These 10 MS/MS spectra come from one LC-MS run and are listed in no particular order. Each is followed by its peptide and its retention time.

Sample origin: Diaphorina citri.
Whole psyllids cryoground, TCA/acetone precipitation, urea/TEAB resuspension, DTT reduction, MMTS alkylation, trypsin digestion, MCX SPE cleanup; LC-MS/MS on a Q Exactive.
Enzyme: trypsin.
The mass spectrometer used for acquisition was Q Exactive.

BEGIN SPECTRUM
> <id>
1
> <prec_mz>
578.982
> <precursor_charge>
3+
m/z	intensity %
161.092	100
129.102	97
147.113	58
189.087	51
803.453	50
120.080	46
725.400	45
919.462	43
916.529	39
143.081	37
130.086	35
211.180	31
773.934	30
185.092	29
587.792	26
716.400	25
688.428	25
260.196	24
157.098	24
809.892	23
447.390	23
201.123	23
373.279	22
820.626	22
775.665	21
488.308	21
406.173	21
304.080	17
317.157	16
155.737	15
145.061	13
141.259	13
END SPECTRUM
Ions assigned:
ion	m/z
immonium F	120.080
y1-H2O	129.102
y1-NH3	130.086
int SG	145.061
y1	147.113
int SP-CO	157.098
a2	161.092
int SP	185.092
b2	189.087
int LS	201.123
y2	260.196
y3	373.279
int SGNF	406.173
y4	488.308
y6	688.428
y13-H2O++	716.400
y13++	725.400
y14++	773.934
y7	803.453
y8	916.529
Candidate: TSPSGNFKLDLSDLLK (99%)
Eluted at 63.8 min

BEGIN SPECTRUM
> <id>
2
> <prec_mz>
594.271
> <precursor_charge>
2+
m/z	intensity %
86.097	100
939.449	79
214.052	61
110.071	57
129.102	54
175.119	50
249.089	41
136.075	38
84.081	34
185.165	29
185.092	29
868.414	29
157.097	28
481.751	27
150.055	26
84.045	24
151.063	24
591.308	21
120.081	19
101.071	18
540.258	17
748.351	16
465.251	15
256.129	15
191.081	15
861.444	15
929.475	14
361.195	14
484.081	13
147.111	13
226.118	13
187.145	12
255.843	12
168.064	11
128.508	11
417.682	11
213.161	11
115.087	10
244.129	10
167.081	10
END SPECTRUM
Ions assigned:
ion	m/z
immonium Y	136.075
y1	175.119
b2-CH4SO	185.092
b2	249.089
b3-CH4SO	256.129
y2	361.195
y4	591.308
y6	868.414
y7	939.449
Candidate: TM[+15.9949]ANYVMWR (99%)
Eluted at 37.2 min

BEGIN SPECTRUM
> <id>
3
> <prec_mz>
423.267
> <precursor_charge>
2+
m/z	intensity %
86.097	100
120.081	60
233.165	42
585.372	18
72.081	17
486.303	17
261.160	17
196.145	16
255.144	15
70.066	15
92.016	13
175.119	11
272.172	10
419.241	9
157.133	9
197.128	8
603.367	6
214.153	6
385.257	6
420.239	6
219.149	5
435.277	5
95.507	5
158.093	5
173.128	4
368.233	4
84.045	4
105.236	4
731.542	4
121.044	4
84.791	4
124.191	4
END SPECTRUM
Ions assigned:
ion	m/z
immonium P	70.066
immonium V	72.081
immonium L/I	86.097
immonium F	120.081
y1-NH3	158.093
y1	175.119
a2	233.165
y2-NH3	255.144
b2	261.160
y2	272.172
y3-NH3	368.233
y3	385.257
y4	486.303
y5	585.372
Candidate: LFVTIPR (99%)
Eluted at 43.0 min

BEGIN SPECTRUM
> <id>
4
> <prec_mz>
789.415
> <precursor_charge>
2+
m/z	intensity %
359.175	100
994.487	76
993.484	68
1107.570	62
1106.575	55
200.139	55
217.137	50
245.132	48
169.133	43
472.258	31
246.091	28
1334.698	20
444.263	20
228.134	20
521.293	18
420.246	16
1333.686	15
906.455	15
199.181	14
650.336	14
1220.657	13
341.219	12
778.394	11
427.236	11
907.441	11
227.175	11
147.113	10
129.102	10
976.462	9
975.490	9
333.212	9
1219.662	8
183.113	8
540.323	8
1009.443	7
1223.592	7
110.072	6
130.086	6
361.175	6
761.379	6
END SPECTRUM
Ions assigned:
ion	m/z
y1-H2O	129.102
y1-NH3	130.086
y1	147.113
int IL-CO	199.181
int NI-CO	200.139
a2	217.137
int IL	227.175
int NI	228.134
b2	245.132
int MN	246.091
y3	333.212
int NIL	341.219
b3	359.175
y4	420.246
a4	444.263
b4	472.258
y5	521.293
y6	650.336
y7	778.394
y8	906.455
y9-NH3	976.462
y9	993.484
y9 isotope	994.487
y10	1106.575
y10 isotope	1107.570
y11	1219.662
y12	1333.686
y12 isotope	1334.698
Candidate: IMNILSQQETSSVK (99%)
Eluted at 39.7 min

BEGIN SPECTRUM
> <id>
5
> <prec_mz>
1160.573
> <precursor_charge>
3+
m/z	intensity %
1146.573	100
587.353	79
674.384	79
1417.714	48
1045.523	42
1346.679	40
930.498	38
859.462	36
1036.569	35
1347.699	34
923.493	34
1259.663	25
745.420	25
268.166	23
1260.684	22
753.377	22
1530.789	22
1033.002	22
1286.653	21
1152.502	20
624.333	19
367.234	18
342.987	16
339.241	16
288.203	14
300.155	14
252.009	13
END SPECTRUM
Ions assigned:
ion	m/z
b3	268.166
y2	288.203
int EGL	300.155
a4	339.241
b4	367.234
y5	587.353
b6	624.333
y6	674.384
y7	745.420
b7	753.377
y8	859.462
b9	923.493
y9	930.498
b10	1036.569
y10	1045.523
y11	1146.573
y12	1259.663
b12	1286.653
y13	1346.679
y14	1417.714
y15	1530.789
Candidate: GPLVQEEGLLSYGEIC[+45.9877]SQLASLTDANASPTTLR (99%)
Eluted at 96.6 min

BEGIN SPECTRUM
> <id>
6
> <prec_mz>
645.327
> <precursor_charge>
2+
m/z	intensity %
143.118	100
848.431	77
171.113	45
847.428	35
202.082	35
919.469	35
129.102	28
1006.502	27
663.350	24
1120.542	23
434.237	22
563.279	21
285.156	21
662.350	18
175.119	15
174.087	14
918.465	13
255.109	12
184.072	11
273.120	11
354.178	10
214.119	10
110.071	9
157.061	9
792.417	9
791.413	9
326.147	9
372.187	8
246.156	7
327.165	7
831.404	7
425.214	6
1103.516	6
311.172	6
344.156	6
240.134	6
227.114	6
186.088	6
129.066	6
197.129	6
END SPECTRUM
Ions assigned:
ion	m/z
int AG	129.066
a2	143.118
b2	171.113
int NS-CO	174.087
y1	175.119
int NS-H2O	184.072
int GQ	186.088
int NS	202.082
int VN	214.119
y2	246.156
int NSA-H2O	255.109
int NSA	273.120
b3	285.156
int SAGQ	344.156
b4-H2O	354.178
b4	372.187
b5-H2O	425.214
y4	434.237
y5	563.279
y6	662.350
y8	847.428
y9	918.465
Candidate: AVNSAGQVESTAR (99%)
Eluted at 13.1 min

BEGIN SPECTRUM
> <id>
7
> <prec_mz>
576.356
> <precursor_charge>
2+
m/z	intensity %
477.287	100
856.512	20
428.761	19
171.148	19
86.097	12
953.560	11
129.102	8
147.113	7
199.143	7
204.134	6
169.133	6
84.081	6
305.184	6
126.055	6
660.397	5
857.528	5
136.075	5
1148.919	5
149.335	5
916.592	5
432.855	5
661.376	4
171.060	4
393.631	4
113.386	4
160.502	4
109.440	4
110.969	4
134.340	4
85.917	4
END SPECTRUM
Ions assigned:
ion	m/z
immonium K-NH3	84.081
immonium L/I	86.097
y1-H2O	129.102
y1	147.113
a2	171.148
b2	199.143
y2	204.134
y3	305.184
y8++	428.761
y9++	477.287
y6	660.397
y8	856.512
y9	953.560
Candidate: VVPPVLIETGK (99%)
Eluted at 40.4 min

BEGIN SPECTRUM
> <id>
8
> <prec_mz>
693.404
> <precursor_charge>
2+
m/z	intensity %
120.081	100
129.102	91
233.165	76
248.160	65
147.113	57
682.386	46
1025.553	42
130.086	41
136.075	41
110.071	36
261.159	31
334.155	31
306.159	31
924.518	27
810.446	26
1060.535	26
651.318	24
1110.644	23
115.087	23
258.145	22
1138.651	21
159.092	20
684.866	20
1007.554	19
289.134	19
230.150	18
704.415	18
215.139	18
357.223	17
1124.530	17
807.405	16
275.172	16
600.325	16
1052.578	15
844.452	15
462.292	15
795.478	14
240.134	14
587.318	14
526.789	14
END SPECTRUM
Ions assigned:
ion	m/z
y1-H2O	129.102
y1-NH3	130.086
y1	147.113
y2-H2O	230.150
y2	248.160
b3	357.223
y4	462.292
b6	682.386
y6	704.415
b7	795.478
b8	924.518
b9-H2O	1007.554
b9	1025.553
a10	1110.644
b10	1138.651
Candidate: SLRPLDIETITK (99%)
Eluted at 42.0 min

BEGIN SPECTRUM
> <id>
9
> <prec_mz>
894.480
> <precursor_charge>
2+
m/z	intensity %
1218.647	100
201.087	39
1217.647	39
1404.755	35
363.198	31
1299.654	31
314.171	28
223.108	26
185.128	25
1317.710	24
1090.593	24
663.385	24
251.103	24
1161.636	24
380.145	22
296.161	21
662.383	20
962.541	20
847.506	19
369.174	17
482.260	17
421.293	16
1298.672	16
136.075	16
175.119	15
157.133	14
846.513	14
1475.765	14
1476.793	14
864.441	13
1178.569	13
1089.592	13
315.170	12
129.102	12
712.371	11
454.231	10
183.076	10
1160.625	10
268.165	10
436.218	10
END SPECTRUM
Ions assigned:
ion	m/z
y1	175.119
b2-H2O	183.076
b2	201.087
b3-H2O	296.161
b3	314.171
y3	363.198
b5-H2O	454.231
y6	662.383
y10	1089.592
y11	1160.625
y12	1217.647
Candidate: EALASVGAQDAISLVSTR (99%)
Eluted at 59.5 min

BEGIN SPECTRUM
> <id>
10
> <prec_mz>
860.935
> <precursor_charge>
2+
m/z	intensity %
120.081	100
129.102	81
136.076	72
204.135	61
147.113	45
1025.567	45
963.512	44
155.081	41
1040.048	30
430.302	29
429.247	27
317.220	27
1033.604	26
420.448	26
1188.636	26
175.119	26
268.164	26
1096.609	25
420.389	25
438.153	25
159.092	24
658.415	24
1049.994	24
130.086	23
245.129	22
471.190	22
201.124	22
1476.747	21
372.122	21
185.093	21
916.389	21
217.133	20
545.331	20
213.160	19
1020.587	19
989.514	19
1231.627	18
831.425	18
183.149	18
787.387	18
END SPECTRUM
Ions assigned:
ion	m/z
immonium F	120.081
y1-H2O	129.102
y1-NH3	130.086
immonium Y	136.076
y1	147.113
int PS	185.093
y2	204.135
a2	217.133
b2	245.129
y3	317.220
y4	430.302
int SYGY	471.190
y5	545.331
y6	658.415
b8	916.389
y9	1025.567
y10	1188.636
y13	1476.747
Candidate: FPSNSYGYFLDLLGK (99%)
Eluted at 79.1 min